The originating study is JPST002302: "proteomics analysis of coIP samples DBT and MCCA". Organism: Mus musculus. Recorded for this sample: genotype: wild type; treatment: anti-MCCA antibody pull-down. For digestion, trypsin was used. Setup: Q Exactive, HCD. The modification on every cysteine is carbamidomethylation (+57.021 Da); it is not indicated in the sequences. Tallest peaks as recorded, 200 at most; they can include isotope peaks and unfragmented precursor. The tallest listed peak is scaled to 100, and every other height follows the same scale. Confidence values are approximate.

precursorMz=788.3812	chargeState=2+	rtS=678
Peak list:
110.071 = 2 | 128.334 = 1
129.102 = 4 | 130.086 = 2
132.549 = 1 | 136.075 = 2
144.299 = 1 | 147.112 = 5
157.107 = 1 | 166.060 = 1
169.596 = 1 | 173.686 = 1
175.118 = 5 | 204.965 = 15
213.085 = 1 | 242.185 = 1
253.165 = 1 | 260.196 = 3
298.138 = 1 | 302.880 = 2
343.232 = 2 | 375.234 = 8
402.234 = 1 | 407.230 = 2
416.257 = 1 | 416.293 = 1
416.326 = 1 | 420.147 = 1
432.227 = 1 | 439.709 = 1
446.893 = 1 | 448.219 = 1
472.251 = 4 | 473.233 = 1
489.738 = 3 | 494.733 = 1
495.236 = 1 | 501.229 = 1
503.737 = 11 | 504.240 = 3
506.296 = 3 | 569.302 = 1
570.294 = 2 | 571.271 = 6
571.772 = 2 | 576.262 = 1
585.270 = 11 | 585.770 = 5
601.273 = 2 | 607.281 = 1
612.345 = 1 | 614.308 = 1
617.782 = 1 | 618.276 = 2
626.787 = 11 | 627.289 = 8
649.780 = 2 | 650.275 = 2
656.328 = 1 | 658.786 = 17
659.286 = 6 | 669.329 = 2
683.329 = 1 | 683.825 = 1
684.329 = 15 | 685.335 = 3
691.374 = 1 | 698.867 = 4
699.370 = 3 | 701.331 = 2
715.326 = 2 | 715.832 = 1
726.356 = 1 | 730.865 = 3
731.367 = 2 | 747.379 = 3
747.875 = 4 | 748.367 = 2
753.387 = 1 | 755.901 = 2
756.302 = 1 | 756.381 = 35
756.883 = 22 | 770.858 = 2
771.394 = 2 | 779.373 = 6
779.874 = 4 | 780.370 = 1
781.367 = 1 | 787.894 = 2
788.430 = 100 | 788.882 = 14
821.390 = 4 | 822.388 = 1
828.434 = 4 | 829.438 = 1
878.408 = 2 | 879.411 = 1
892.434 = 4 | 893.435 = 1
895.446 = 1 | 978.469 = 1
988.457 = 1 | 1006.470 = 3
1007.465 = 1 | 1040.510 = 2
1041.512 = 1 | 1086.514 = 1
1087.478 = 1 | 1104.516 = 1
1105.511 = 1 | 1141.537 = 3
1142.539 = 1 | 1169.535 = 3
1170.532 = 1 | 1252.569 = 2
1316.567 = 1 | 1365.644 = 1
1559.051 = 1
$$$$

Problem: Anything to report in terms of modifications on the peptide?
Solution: Yes, the peptide bears oxidation on M11.

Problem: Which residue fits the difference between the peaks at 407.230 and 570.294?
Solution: Observed difference: 163.064. Matching residue: tyrosine (Y). Residue mass: 163.063.

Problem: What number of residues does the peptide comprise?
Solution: A total of 13 residues.

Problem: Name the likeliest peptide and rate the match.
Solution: DSLRPDHGQYM(ox)IK, probability 99%

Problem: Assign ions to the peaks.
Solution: 147.112 y1 +K; 260.196 y2 +I; 407.230 y3 +M(ox); 570.294 y4 +Y; 892.434 y7 +HGQ; 1104.516 y9 +PD; 730.865 y12^2+ +SLR; 472.251 b4; 569.302 b5 +P; 684.329 b6 +D; 821.390 b7 +H; 878.408 b8 +G; 439.709 b8^2+; 1006.470 b9 +Q; 503.737 b9^2+; 1169.535 b10 +Y; 585.270 b10^2+; 1316.567 b11 +M(ox); 658.786 b11^2+; 715.326 b12^2+ +I; 129.102 y1-H2O; 130.086 y1-NH3; 242.185 y2-H2O; 343.232 y3-CH4SO; 506.296 y4-CH4SO; 691.374 y6-CH4SO; 828.434 y7-CH4SO; 1040.510 y9-CH4SO; 1086.514 y9-H2O; 1087.478 y9-NH3; 698.867 y12-CH4SO^2+; 298.138 b3-H2O; 988.457 b9-H2O; 494.733 b9-H2O^2+; 576.262 b10-H2O^2+; 1252.569 b11-CH4SO; 649.780 b11-H2O^2+; 650.275 b11-NH3^2+; 1365.644 b12-CH4SO; 978.469 a9; 1141.537 a10; 756.381 precursor-CH4SO^2+; 779.373 precursor-H2O^2+; 213.085 int(PD); 110.071 imm H; 136.075 imm Y; 495.236 b9-H2O^2+ isotope; 504.240 b9^2+ isotope; 585.770 b10^2+ isotope; 659.286 b11^2+ isotope; 685.335 b6 isotope; 699.370 y12-CH4SO^2+ isotope; 715.832 b12^2+ isotope; 731.367 y12^2+ isotope; 756.883 precursor-CH4SO^2+ isotope; 779.874 precursor-H2O^2+ isotope; 780.370 precursor-H2O^2+ 2nd isotope; 822.388 b7 isotope; 829.438 y7-CH4SO isotope; 879.411 b8 isotope; 893.435 y7 isotope; 1007.465 b9 isotope; 1041.512 y9-CH4SO isotope; 1105.511 y9 isotope; 1142.539 a10 isotope; 1170.532 b10 isotope

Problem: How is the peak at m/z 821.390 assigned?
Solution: The peak at m/z 821.390 is b7: the first 7 residues (DSLRPDH), charge 1+.

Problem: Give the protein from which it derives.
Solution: Titin (Ttn, A2ASS6), residues 16559 to 16571.

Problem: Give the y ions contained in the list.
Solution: y1, y2, y3, y4, y7, y9 and y12.

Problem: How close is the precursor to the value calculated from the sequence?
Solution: Using the theoretical m/z of 788.3828, one obtains an error of -2.1 ppm.